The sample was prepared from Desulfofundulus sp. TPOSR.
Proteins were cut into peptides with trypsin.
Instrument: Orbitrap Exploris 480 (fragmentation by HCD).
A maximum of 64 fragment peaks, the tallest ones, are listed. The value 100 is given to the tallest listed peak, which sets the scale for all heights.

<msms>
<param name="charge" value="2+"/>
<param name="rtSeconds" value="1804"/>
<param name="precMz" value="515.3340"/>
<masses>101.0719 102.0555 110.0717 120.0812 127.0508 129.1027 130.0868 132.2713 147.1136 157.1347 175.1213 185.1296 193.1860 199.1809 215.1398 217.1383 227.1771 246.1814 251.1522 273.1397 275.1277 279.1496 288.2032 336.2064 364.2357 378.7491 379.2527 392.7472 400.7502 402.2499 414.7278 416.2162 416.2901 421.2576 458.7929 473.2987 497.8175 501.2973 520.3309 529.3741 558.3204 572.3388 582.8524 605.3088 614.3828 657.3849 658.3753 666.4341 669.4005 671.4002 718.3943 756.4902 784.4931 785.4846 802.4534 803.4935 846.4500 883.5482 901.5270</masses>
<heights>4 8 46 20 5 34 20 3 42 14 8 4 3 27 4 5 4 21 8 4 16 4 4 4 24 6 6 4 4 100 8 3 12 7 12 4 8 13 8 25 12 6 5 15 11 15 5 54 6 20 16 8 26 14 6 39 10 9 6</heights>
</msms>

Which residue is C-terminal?
The residue is lysine (K).

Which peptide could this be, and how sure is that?
LIHHIGIVK
ID confidence: confident, 99%

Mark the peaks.
402.2499 = y7^2, 666.4341 = y6, 110.0717 = H immonium, 147.1136 = y1, 803.4935 = y7, 129.1027 = y1-H2O, 199.1809 = a2, 784.4931 = b7, 529.3741 = y5, 364.2357 = b3, 246.1814 = y2, 671.4002 = b6, 130.0868 = y1-NH3, 275.1277 = int(HH), 501.2973 = b4, 416.2901 = y4, 458.7929 = y8^2, 614.3828 = b5, 883.5482 = b8, 251.1522 = b4^2, 756.4902 = a7, 421.2576 = int(HIGI), 392.7472 = b7^2, 473.2987 = a4, 336.2064 = b6^2, 227.1771 = b2

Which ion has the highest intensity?
The peak at m/z 402.2499 is y7^2: the last 7 residues (HHIGIVK), charge 2+.